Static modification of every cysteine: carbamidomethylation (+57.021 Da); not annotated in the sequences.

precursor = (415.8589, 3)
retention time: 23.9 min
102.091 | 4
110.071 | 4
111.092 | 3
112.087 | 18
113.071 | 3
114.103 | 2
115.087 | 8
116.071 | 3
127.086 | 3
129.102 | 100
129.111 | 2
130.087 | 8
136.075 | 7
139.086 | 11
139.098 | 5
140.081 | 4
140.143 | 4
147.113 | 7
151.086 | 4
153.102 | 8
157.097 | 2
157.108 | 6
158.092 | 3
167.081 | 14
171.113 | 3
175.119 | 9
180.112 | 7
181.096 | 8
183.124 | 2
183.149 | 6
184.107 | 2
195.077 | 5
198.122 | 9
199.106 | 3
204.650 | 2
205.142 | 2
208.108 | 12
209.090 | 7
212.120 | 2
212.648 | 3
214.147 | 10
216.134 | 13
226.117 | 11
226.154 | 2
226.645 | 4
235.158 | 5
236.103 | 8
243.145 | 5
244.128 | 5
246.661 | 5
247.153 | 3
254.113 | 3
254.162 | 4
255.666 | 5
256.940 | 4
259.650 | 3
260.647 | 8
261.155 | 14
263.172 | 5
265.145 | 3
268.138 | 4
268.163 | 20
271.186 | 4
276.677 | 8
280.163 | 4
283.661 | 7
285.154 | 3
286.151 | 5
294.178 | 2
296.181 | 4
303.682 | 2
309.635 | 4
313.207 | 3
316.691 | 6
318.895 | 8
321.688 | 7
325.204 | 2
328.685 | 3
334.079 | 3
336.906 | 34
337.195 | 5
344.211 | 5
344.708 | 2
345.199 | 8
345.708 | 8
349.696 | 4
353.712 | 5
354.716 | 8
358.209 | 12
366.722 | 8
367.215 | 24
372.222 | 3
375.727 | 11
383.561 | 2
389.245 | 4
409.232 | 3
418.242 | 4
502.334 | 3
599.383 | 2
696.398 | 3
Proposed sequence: SKS[Phospho]PS[Phospho]PLKNK
Conf.: 85%
Chemical formula: C47H86N14O21P2; Precursor mass error: -1.5 ppm; Explained intensity: 26%; From protein: Pre-mRNA cleavage complex 2 protein Pcf11 (PCF11, O94913); Residues: 368-377; Protein's organism: Homo sapiens; Stretches of unproven order: S1-K2, S3-S5
Ions assigned:
y1: 147.113
y2: 261.155
y3: 389.245
y4: 502.334
y5: 599.383
b2: 216.134
y1-H2O: 129.102
y1-NH3: 130.087
y2-H2O: 243.145
y2-NH3: 244.128
y3-NH3: 372.222
b2-H2O: 198.122
b2-NH3: 199.106
b3-H3PO4: 285.154

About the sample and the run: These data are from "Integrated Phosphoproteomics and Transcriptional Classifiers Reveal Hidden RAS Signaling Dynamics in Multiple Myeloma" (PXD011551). Organism(s): Homo sapiens. The digest was prepared with trypsin. Spectra from Q Exactive Plus, fragmentation method HCD.